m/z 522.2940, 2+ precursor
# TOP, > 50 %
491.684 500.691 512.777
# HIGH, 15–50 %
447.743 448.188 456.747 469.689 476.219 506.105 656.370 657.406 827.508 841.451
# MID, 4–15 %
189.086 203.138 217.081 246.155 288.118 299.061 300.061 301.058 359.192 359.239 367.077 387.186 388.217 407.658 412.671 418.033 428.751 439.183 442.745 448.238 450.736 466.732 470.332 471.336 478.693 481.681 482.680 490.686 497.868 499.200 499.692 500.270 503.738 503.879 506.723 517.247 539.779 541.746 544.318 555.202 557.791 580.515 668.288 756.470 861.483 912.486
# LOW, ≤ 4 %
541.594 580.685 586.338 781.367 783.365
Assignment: SEAVLRGQAL (very strong)
PTMs: none | Precursor error: -3.5 ppm | Cleavages seen: 7 of 9 | Protein match: Erythropoietin (EPO, P01588) | Protein positions: 98-107 | Species: Homo sapiens | Measured neutral mass: 1042.573 Da
Ions assigned:
y2	203.138
y4	388.217
y5	544.318
y6	657.406
y7	756.470
y8	827.508
b2	217.081
b3	288.118
b4	387.186
b5	500.270
b6	656.370
b8	841.451
b9	912.486
b9^2+	456.747
b9-H2O^2+	447.743
b9-NH3^2+	448.238
a2	189.086
a4	359.192

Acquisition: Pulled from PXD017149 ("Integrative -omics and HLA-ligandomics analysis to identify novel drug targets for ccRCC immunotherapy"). The sample is from Homo sapiens. Sample details: material: tumor tissue; clinical group: clear cell renal cell carcinoma; extract: HLA class I peptides (W6/32 immunoprecipitation). The spectra come from peptides that were not subjected to protease digestion. Spectra from LTQ Orbitrap, fragmentation method CID.